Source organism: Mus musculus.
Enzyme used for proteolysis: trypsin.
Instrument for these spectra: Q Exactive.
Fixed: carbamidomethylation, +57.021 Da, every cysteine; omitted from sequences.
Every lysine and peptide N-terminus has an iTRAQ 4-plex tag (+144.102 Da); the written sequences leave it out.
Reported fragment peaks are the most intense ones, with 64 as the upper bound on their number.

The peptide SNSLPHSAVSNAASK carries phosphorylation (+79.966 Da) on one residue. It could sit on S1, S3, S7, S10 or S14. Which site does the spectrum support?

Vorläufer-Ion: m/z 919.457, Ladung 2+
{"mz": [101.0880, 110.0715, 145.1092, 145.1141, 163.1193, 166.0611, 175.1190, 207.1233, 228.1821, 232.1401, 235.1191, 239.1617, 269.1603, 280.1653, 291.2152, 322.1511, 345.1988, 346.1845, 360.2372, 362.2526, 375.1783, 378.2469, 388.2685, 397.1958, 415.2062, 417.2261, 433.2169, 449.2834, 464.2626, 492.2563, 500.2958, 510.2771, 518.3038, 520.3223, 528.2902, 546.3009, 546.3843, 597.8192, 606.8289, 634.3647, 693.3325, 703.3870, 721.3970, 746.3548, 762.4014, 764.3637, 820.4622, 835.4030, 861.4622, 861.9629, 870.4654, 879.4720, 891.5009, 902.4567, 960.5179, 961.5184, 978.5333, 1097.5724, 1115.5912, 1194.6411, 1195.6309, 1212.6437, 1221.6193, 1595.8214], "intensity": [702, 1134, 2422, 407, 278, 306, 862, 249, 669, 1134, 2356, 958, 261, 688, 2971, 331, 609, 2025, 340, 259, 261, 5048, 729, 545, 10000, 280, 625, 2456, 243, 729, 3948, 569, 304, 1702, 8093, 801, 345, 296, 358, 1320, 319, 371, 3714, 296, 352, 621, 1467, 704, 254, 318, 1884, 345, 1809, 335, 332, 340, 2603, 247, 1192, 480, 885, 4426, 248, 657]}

Assigned site S3: SNS(+79.97)LPHSAVSNAASK. Supporting ion data: b1 at 232.1401 and b2 at 346.1845. Fit: S3, not S1. S3 fits y9 at 978.5333, y10 at 1115.5912 and y11 at 1212.6437; the alternative, S7, fails to. ion(s): y6 at 721.3970, y9 at 978.5333 and y11 at 1212.6437 | fits: S3 | does not fit: S10.

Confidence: very strong, 99%
Explained peaks: 110.0715 = immonium H, 145.1092 = cleaved tag, 207.1233 = int PH-CO, 232.1401 = b1, 235.1191 = int PH, 291.2152 = y1, 322.1511 = int PHS, 346.1845 = b2, 360.2372 = y2-H2O, 378.2469 = y2, 415.2062 = b3-H3PO4, 449.2834 = y3, 492.2563 = int PHSAV, 510.2771 = b9-H3PO4²⁺, 520.3223 = y4, 528.2902 = b4-H3PO4, 597.8192 = y11-H2O²⁺, 606.8289 = y11²⁺, 634.3647 = y5, 703.3870 = y6-H2O, 721.3970 = y6, 762.4014 = b6-H3PO4, 820.4622 = y7, 870.4654 = prec-H3PO4²⁺, 891.5009 = y8, 960.5179 = y9-H2O, 961.5184 = y9-H2O 13C, 978.5333 = y9, 1097.5724 = y10-H2O, 1115.5912 = y10, 1194.6411 = y11-H2O, 1212.6437 = y11